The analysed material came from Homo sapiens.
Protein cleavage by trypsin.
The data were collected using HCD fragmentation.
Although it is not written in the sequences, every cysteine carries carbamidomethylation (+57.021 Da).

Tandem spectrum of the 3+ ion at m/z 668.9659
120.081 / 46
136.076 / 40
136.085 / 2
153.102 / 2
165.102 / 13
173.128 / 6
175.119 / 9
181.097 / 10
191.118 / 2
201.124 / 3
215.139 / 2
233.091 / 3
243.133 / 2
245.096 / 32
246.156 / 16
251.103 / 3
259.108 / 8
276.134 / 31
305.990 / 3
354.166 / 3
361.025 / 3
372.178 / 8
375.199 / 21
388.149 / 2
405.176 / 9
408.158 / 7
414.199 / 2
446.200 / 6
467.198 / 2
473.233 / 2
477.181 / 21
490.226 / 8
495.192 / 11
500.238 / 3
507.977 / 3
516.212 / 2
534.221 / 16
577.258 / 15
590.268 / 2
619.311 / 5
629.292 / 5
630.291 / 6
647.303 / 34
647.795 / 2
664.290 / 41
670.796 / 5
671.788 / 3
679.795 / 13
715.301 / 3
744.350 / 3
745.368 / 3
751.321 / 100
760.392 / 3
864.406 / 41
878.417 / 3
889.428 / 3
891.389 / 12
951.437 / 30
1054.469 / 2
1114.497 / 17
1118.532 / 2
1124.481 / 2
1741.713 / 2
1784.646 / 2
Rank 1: FQEELPM[Oxidation]YSLSSSDEAR
Certainty: 0.99
PTMs: oxidation on M7
Intensity explained: 85%
Bond coverage: 15 of 16
Taxon: Homo sapiens
Observed mass: 2003.876 Da
Order not shown by the fragments: F1-Q2
Annotated peaks: immonium F at 120.081 | immonium Y at 136.076 | int. SL-CO at 173.128 | y1 at 175.119 | int. SL at 201.124 | int. EL-CO at 215.139 | int. YS-H2O at 233.091 | int. EL at 243.133 | int. PM[Oxidation] at 245.096 | y2 at 246.156 | int. YS at 251.103 | b2-NH3 at 259.108 | b2 at 276.134 | int. EEL-H2O at 354.166 | int. EEL at 372.178 | y3 at 375.199 | b3-NH3 at 388.149 | b3 at 405.176 | int. PM[Oxidation]Y at 408.158 | y4 at 490.226 | int. PM[Oxidation]YS at 495.192 | int. QEEL at 500.238 | b4-H2O at 516.212 | b4 at 534.221 | y5 at 577.258 | a5 at 619.311 | b5-H2O at 629.292 | b5 at 647.303 | y12-CH4SO++ at 647.795 | y6 at 664.290 | y12-H2O++ at 670.796 | y12++ at 679.795 | b6 at 744.350 | y7 at 751.321 | y8 at 864.406 | b7 at 891.389 | y9 at 951.437 | y10 at 1114.497 | b15-H2O at 1741.713